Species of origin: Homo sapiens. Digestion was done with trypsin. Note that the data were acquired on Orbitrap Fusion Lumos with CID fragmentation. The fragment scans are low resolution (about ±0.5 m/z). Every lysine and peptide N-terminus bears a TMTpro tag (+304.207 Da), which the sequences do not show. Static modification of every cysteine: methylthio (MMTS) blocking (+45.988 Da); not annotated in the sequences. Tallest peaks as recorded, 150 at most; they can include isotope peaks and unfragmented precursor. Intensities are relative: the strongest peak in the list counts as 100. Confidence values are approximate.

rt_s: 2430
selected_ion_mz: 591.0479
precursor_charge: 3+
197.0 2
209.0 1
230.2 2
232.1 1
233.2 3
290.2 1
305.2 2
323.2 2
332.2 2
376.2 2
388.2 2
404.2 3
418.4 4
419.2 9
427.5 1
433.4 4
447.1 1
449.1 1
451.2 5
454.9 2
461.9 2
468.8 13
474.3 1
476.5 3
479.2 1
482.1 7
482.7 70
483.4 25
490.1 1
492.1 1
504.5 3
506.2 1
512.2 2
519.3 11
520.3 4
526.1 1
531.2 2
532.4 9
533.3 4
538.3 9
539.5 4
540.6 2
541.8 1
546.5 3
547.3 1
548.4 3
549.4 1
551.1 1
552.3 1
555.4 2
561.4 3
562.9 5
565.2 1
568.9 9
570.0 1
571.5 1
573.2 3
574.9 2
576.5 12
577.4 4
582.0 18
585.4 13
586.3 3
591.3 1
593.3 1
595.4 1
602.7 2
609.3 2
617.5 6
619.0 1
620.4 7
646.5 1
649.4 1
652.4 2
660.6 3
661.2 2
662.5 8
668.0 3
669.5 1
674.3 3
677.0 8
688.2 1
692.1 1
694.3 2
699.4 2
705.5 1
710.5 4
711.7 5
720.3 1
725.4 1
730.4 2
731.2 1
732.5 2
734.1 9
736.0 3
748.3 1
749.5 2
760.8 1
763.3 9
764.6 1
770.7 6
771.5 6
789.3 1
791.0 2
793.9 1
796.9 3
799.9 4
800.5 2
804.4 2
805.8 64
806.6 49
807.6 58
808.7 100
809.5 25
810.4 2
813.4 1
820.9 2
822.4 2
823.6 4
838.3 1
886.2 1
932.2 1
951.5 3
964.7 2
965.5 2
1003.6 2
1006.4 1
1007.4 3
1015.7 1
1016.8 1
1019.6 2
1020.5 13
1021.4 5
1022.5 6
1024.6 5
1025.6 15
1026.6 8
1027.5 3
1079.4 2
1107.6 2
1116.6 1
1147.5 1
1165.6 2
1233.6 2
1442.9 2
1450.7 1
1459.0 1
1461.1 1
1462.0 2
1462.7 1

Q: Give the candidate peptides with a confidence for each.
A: NLKPTASK [near certain]

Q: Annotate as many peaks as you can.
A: y5^2 = 404.2; b1 = 419.2; y1-H2O = 433.4; y1 = 451.2; b3^2 = 482.7; b2 = 532.4; b2 isotope = 533.3; y2 = 538.3; b5^2 = 582.0; prec-H2O^3 = 585.4; b6^2 = 617.5; y6^2 = 620.4; y7^2 = 677.0; y4 = 710.5; y5 = 807.6; b3 = 964.7; b3 isotope = 965.5; b6 = 1233.6

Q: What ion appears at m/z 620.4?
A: The annotation at m/z 620.4 is y6^2, which stands for the last 6 residues (KPTASK), charge 2+.

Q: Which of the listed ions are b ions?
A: b1, b2, b3, b5 and b6.